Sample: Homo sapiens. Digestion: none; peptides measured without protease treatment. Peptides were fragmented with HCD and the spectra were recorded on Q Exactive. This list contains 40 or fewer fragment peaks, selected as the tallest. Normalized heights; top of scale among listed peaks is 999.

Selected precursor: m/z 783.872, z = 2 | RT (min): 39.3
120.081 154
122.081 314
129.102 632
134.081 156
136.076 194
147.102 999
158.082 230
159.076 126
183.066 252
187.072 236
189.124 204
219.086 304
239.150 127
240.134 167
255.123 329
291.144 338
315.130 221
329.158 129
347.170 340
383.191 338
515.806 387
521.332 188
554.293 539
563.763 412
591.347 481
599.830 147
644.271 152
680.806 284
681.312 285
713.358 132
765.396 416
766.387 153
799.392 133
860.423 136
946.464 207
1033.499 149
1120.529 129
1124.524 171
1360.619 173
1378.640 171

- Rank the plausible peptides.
  GEQKPTGTFSSGGGSVA (99%)

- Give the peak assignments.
  189.124 = y2, 1124.524 = y13, 187.072 = b2, 315.130 = b3, 799.392 = b8, 946.464 = b9, 1033.499 = b10, 1120.529 = b11, 1360.619 = b15-H2O, 680.806 = b15-H2O++, 159.076 = a2, 120.081 = imm(F), 681.312 = b15-H2O++ 13C

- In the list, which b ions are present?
  b2, b3, b8, b9, b10 and b11.

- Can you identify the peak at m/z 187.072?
  Assignment for m/z 187.072: b2, i.e. the first 2 residues (GE), charge 1+.